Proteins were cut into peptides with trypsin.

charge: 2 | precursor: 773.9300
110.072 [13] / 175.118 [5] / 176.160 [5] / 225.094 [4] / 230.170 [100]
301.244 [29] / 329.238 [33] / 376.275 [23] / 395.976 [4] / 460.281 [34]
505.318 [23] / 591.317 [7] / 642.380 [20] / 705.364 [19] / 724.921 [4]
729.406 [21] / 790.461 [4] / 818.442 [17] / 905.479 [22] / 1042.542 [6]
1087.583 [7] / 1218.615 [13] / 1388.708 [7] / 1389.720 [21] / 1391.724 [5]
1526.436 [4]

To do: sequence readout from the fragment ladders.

Precursor m/z 773.9300 at 2+ works out to 1545.845 Da neutral mass.

y series, C-terminal end first, starting from the mass of water plus a proton (19.018):
y1 376.275: +357.257 = K(+229.16)
y2 505.318: +129.043 = E
y3 642.380: +137.062 = H
y4 729.406: +87.026 = S
y 1087.583: +358.177 = a gap of unknown composition
y 1218.615: +131.032 = M
Gap from the last y ion to MH+: 328.24 = V with the terminal +229.16

b series, N-terminal end first, starting from the mass of a proton (1.007):
b1 329.238: +328.231 = V with the terminal +229.16
b2 460.281: +131.043 = M
b3 591.317: +131.036 = M
b4 705.364: +114.047 = N
b5 818.442: +113.078 = L/I
b6 905.479: +87.037 = S
b7 1042.542: +137.063 = H
The gap from the last b ion to the whole peptide (MH+, less water) is 486.30, which corresponds to a gap that could be E + K(+229.16)

Result: [TMT6plex]-VMMNLSHEK[TMT6plex], 1545.841 Da (calculated). The steps do not tell L from I, so the letters chosen there are not shown by the ladders.

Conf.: 99%
Identified fragments: 110.072 -> imm H, 230.170 -> whole tag, 301.244 -> a1, 329.238 -> b1, 376.275 -> y1, 460.281 -> b2, 505.318 -> y2, 591.317 -> b3, 642.380 -> y3, 705.364 -> b4, 729.406 -> y4, 818.442 -> b5, 905.479 -> b6, 1042.542 -> b7, 1087.583 -> y7, 1218.615 -> y8